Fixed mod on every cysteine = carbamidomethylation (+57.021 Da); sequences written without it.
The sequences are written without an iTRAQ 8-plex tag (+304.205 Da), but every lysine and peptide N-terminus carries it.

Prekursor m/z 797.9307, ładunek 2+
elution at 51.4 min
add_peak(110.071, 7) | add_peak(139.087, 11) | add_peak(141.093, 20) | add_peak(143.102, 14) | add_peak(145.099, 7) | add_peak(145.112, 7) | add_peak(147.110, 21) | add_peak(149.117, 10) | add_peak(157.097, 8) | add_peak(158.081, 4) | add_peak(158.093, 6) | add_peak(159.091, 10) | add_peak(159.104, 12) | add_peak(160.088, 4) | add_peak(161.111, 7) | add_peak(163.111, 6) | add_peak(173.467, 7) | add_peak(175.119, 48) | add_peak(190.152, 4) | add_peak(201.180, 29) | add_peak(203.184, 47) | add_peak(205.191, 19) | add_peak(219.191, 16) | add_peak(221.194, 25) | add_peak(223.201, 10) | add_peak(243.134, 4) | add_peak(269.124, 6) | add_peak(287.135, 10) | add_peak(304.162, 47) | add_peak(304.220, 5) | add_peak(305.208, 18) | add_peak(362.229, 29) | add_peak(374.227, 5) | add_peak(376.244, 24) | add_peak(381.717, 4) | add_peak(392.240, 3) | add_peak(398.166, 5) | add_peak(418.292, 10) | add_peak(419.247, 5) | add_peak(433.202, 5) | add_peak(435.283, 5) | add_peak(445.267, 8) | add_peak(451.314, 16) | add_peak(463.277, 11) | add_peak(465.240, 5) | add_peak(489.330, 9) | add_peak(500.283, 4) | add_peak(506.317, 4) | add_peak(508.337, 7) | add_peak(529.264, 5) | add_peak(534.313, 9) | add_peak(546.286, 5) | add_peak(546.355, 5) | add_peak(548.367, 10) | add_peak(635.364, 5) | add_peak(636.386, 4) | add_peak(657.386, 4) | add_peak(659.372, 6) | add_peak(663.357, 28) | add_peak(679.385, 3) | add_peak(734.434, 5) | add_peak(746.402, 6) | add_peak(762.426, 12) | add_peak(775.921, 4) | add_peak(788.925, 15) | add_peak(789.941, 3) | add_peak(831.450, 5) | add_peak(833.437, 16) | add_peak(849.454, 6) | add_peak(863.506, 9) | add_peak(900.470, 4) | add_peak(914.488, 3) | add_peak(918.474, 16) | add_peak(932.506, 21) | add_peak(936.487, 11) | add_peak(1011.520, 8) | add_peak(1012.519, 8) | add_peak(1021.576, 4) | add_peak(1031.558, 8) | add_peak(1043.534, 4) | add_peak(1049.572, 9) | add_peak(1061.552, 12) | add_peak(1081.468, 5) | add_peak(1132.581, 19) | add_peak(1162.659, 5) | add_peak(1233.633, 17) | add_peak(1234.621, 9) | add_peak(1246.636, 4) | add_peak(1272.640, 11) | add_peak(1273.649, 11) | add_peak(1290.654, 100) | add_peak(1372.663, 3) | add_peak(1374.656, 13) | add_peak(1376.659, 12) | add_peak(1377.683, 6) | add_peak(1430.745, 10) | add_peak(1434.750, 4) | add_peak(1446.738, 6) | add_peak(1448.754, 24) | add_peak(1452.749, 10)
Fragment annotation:
y(1): 175.119
y(2): 304.162
y(3): 433.202
y(4): 546.286
y(5): 659.372
y(6): 746.402
y(7): 833.437
y(8): 932.506
y(9): 1061.552
y(10): 1132.581
y(11): 1233.633
b(1): 362.229
b(2): 463.277
b(3): 534.313
b(4): 663.357
b(5): 762.426
b(6): 849.454
b(7): 936.487
b(8): 1049.572
b(9): 1162.659
y(1)-NH3: 158.093
y(2)-NH3: 287.135
y(4)-NH3: 529.264
y(8)-H2O: 914.488
y(9)-H2O: 1043.534
b(2)-H2O: 445.267
b(6)-H2O: 831.450
b(7)-H2O: 918.474
b(8)-H2O: 1031.558
a(2): 435.283
a(3): 506.317
a(4): 635.364
a(5): 734.434
a(8): 1021.576
precursor-H2O++: 788.925
Best match: GTAEVSSILEER
Confidence in the match: 99%
Not ruled out: nothing close
Formula: C60[13C]7H115N18[15N]O25 | Monoisotopic mass: 1593.8517 Da | Share of listed intensity explained: 37% | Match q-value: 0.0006 | Specificity: one end was not made by the enzyme | Stretches of unproven order: none

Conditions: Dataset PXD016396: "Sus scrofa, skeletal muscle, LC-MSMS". In terms of species, the sample is from Sus scrofa domesticus. Conditions of this sample: run type: fraction series; strain: Duroc x Landrace x Large White crossbred; material: longissimus dorsi skeletal muscle; multiplexed diets: control (1.31% lysine), lysine deficiency (0.83% lysine), lysine rescue, pooled reference; fraction: 8. enzyme=trypsin. Mass spectrometer Orbitrap Fusion, fragmentation HCD.